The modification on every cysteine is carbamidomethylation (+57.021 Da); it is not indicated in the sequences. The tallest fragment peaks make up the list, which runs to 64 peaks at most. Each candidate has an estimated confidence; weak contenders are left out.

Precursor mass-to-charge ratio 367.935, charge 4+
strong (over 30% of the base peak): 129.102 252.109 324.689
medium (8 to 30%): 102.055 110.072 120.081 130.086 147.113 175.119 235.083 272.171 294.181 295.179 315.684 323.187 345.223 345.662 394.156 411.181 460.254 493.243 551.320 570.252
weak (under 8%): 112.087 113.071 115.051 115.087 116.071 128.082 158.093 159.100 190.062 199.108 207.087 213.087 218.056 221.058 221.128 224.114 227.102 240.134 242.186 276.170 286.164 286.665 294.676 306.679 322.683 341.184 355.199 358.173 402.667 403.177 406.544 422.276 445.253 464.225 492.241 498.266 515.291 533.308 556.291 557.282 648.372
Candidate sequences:
1. NHPDKGGDPEKFK, probability 99%
Mods: none
Monoisotopic mass: 1467.7106 Da
Share of listed intensity explained: 61%
Backbone bonds with an ion: 6 of 12
Source protein: Uncharacterized protein (Mp_5g00390, A0AAF6BDF6)
Protein's organism: Marchantia polymorpha
Neutral mass: 1467.711 Da
Order taken from the database: N1-H2, P3-D8
Annotated peaks:
147.113,y1
294.181,y2
422.276,y3
551.320,y4
648.372,y5
324.689,y5++
406.544,y11+++
252.109,b2
411.181,b8++
129.102,y1-H2O
130.086,y1-NH3
276.170,y2-H2O
533.308,y4-H2O
315.684,y5-H2O++
235.083,b2-NH3
402.667,b8-NH3++
224.114,a2
341.184,int(PDK)
355.199,int(PEK)
358.173,int(DKGG)
570.252,int(PDKGGD)
102.055,imm. E
110.072,imm. H
120.081,imm. F

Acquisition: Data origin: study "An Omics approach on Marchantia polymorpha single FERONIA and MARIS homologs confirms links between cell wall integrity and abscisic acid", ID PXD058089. Species: Marchantia polymorpha. Sample details: run type: fraction series; material: thallus with rhizoids; pooled conditions: Tak-1, Tak-2, Mpfer-1, Mpmri-1; extract: strong cation exchange fractionation; fraction: SCX fraction 8. Proteolysis: trypsin. Instrument: Q Exactive Plus (fragmentation by HCD).